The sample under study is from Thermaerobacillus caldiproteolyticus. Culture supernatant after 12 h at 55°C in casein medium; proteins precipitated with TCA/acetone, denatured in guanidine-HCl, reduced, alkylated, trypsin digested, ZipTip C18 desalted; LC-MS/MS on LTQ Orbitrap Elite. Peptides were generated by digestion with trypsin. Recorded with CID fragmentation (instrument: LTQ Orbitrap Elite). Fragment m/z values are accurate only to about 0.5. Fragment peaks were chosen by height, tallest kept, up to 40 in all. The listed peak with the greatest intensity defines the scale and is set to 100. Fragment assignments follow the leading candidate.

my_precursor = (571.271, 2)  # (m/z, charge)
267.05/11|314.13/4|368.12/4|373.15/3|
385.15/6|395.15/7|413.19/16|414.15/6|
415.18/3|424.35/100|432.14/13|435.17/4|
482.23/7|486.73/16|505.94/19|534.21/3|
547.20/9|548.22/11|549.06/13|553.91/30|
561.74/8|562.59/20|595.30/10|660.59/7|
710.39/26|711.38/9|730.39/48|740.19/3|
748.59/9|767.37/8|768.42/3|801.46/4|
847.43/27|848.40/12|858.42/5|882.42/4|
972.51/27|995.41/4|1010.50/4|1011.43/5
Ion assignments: 395.15 y3 +FTK | 482.23 y4 +S | 595.30 y5 +I | 710.39 y6 +D | 847.43 y7 +H | 424.35 y7++ | 1010.50 y8 +Y | 505.94 y8++ | 432.14 b3 +MYH | 547.20 b4 +D | 995.41 b8 | 267.05 a2 | 562.59 parent-H2O++ | 711.38 y6 iso1 | 848.40 y7 iso1
Likeliest peptide: MYHDISFTK (prob. 99%)
PTMs: none; Formula: C52H76N12O15S; Calculated mass: 1140.5274 Da; Intensity explained: 53%; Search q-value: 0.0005; Protein: Uncharacterized protein (HNR31_001154, A0A7V9Z5F9); Observed mass: 1140.527 Da